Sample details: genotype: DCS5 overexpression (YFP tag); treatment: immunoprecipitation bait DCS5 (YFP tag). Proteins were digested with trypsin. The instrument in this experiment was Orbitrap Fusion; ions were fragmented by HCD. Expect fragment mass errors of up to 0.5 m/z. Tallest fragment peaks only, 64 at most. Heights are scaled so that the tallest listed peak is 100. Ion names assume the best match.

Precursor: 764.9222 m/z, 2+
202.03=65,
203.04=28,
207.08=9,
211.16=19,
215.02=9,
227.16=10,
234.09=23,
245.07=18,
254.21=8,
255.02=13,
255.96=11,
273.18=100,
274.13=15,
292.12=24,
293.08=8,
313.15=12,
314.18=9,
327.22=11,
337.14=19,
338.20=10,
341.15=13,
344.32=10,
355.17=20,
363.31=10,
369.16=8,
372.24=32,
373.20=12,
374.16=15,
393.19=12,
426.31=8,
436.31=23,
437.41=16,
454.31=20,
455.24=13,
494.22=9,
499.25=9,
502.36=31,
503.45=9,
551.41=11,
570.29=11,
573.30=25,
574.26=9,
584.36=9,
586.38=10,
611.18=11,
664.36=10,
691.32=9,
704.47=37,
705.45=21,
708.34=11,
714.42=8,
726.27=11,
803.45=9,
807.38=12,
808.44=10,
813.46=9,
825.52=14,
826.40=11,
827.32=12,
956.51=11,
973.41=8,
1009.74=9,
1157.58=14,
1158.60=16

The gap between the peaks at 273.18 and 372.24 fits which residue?
It works out to 99.06, which fits valine (V) (residue mass 99.07).

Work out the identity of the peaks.
494.22: y4+
704.47: y6+ +PI
803.45: y7+ +V
1157.58: y11+
202.03: b2+ +NS
273.18: b3+ +A
372.24: b4+ +V
825.52: b9+
355.17: b4-NH3+
551.41: b6-NH3+
708.34: b8-H2O+
245.07: a3+
344.32: a4+
705.45: y6+ M+1

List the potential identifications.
{"NSAVPVGTVPIYQAL": "high"}

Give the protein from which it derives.
Phosphomethylpyrimidine synthase, chloroplastic (THIC, O82392), residues 275 to 289 (other genes whose proteins hold it: 3).

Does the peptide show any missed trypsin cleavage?
None were missed.